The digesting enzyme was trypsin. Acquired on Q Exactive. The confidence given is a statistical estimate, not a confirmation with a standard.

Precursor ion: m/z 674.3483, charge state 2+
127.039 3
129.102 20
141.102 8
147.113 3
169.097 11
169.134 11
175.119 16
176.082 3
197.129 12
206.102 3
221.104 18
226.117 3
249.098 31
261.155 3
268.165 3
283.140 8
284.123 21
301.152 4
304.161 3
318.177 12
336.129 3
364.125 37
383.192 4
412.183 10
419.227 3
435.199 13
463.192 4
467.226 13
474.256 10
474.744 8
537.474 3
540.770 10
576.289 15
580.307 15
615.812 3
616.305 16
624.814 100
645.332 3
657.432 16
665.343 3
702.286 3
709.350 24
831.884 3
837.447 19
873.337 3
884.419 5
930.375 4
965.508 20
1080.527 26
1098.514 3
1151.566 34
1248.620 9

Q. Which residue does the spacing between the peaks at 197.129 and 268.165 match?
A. It works out to 71.036, which fits alanine (A) (residue mass 71.037).

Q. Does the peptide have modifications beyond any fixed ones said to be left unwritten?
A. The answer is no.

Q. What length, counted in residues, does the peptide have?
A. Residue count: 11.

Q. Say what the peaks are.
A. 175.119 is y(1) | 304.161 is y(2) | 467.226 is y(3) | 580.307 is y(4) | 709.350 is y(5) | 837.447 is y(6) | 419.227 is y(6)^2 | 965.508 is y(7) | 1080.527 is y(8) | 540.770 is y(8)^2 | 1151.566 is y(9) | 576.289 is y(9)^2 | 1248.620 is y(10) | 624.814 is y(10)^2 | 197.129 is b(2) | 268.165 is b(3) | 383.192 is b(4) | 474.256 is y(7)-18^2 | 474.744 is y(7)-17^2 | 615.812 is y(10)-18^2 | 616.305 is y(10)-17^2 | 169.134 is a(2) | 665.343 is precursor-18^2 | 141.102 is PA-28 internal | 169.097 is PA internal | 284.123 is PAD internal | 412.183 is PADQ internal

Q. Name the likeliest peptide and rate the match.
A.
1) VPADQKELYER [99%]

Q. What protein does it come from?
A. Probable mannosyl-oligosaccharide alpha-1,2-mannosidase 1B (mns1B, Q4WRZ5, Aspergillus fumigatus), residues 376 to 386.

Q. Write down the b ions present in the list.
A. b2, b3 and b4.